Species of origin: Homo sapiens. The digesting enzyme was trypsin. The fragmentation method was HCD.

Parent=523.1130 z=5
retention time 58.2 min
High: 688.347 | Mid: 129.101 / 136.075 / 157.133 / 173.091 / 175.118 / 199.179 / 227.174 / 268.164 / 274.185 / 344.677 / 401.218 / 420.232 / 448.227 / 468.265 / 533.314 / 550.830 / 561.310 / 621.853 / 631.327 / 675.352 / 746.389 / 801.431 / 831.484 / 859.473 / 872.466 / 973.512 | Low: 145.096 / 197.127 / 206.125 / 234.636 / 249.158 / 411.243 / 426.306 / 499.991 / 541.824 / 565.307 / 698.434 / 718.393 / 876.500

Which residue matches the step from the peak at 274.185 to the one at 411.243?
The interval measures 137.058 and matches histidine (H), residue mass 137.059.

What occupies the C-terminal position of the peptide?
Arginine (R).

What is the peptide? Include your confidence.
RGAYLNALKIAKLLLTAIGYGHVR
Match confidence: 0.99

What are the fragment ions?
y1 (175.12), y2 (274.19), y3 (411.24), y3^2+ (206.13), y4 (468.27), y4^2+ (234.64), y5 (631.33), y6 (688.35), y6^2+ (344.68), y7 (801.43), y7^2+ (401.22), y8 (872.47), y9 (973.51), b4 (448.23), b5 (561.31), b6 (675.35), b7 (746.39), b8 (859.47), b10^2+ (550.83), b10-18^2+ (541.82), a4 (420.23), a5 (533.31), a7 (718.39), internal-TA-28 (145.10), internal-TA (173.09), internal-LL-28 (199.18), internal-LL (227.17), internal-ALKI (426.31), imm Y (136.08)